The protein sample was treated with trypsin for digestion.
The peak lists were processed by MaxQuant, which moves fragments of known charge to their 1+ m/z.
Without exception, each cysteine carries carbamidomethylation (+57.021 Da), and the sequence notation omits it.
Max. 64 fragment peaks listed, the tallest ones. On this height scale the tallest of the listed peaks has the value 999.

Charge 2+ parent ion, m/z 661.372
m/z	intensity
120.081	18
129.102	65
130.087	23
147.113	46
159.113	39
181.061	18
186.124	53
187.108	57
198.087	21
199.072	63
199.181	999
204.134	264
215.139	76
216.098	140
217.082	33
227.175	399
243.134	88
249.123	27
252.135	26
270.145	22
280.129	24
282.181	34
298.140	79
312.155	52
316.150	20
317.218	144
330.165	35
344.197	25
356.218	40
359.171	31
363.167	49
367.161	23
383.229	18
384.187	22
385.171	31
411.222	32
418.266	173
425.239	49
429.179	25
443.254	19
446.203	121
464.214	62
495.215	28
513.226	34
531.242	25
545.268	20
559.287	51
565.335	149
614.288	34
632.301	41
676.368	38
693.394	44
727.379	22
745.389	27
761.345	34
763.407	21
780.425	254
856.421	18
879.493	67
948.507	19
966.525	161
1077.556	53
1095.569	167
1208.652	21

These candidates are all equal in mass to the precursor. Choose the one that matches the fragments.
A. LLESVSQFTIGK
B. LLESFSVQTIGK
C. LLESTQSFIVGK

Best fit: A
Matched b and y ions stand at 14 for A, 11 for B and 9 for C.

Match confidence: 99%
Peaks accounted for:
- 199.18: a2
- 227.18: b2
- 204.13: y2
- 780.43: y7
- 418.27: y4
- 1095.57: y10
- 966.53: y9
- 565.34: y5
- 317.22: y3
- 216.10: int(SQ)
- 243.13: int(LE)
- 298.14: int(ESV-H2O)
- 215.14: int(TI)
- 879.49: y8
- 129.10: y1-H2O
- 199.07: int(ES-H2O)
- 464.21: int(SQFT)
- 187.11: y2-NH3
- 186.12: y2-H2O
- 1077.56: y10-H2O
- 312.16: int(LES-H2O)
- 363.17: int(SQF)
- 425.24: b4-H2O
- 147.11: y1
- 693.39: y6
- 356.22: b3
- 676.37: y6-NH3
- 330.17: int(LES)
- 217.08: int(ES)
- 249.12: int(FT)
- 130.09: y1-NH3
- 198.09: int(SQ-H2O)
- 1208.65: y11
- 316.15: int(ESV)
- 443.25: b4
- 948.51: y9-H2O
- 120.08: Imm-F